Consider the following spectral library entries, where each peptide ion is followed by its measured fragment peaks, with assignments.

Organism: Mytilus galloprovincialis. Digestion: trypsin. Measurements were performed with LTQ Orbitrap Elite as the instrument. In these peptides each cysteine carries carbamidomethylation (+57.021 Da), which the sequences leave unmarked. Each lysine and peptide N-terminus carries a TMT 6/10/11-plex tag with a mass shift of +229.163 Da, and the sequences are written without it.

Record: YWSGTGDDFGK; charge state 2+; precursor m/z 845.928
110.071|3, 188.160|5, 230.170|57 [tag ion], 253.242|45,
257.255|54, 261.268|100, 351.313|4, 365.239|16 [a1],
376.276|9 [y1], 393.233|21 [b1], 433.297|6 [y2], 494.281|6,
534.344|3, 551.317|4 [a2], 579.314|7 [b2], 580.366|10 [y3],
581.315|7, 663.388|3, 666.345|4 [b3], 666.403|4,
694.392|7, 723.367|3 [b4], 796.420|3, 833.494|5,
857.459|3, 867.444|6 [y6], 914.485|5, 968.488|3 [y7],
996.460|5 [b7], 996.557|5, 1025.507|5 [y8], 1111.483|8 [b8],
1112.544|8 [y9], 1298.616|9 [y10], 1461.680|3, 1515.701|4,
1532.709|4, 1532.825|3, 1533.692|10, 1534.715|7
Est. probability: 99%